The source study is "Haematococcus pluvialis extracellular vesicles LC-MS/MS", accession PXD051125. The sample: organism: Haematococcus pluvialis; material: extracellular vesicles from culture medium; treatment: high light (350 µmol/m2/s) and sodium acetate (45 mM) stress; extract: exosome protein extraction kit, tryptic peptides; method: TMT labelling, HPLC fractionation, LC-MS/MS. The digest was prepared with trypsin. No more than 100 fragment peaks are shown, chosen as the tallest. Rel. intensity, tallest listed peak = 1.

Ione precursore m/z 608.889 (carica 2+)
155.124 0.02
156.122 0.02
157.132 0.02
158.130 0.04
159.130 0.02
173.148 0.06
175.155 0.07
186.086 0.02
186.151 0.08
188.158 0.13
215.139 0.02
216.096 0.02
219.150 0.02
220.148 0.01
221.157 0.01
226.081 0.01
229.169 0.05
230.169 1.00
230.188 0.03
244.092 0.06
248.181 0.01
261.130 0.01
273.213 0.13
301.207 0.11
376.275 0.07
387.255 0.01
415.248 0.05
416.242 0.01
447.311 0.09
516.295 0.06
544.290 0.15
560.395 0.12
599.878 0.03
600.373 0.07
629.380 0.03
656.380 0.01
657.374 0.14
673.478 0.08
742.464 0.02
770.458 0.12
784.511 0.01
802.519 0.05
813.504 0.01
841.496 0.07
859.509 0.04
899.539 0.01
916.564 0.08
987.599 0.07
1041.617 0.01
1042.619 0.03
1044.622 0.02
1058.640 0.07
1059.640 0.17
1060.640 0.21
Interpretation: (tmt)-ADQLLAK(tmt)
Assignment confidence: confident
Modified residues: a TMT 6/10/11-plex tag on the N-terminus and a TMT 6/10/11-plex tag on K7 | Calculated monoisotopic mass: 1215.7593 Da | Matched intensity: 62% | Bonds covered: 5 of 6 | Residues the ladder does not order: D2-Q3
Peaks accounted for: cleaved tag = 230.169, b3 = 544.290, b4 = 657.374, a1 = 273.213, y3 = 560.395, b5 = 770.458, b1 = 301.207, y2 = 447.311, y6 = 916.564, y4 = 673.478, precursor-17^2 = 600.373, b6 = 841.496, y1 = 376.275, a3 = 516.295, a4 = 629.380, precursor-18^2 = 599.878, a5 = 742.464, y6-17 = 899.539, y5-17 = 784.511, a6 = 813.504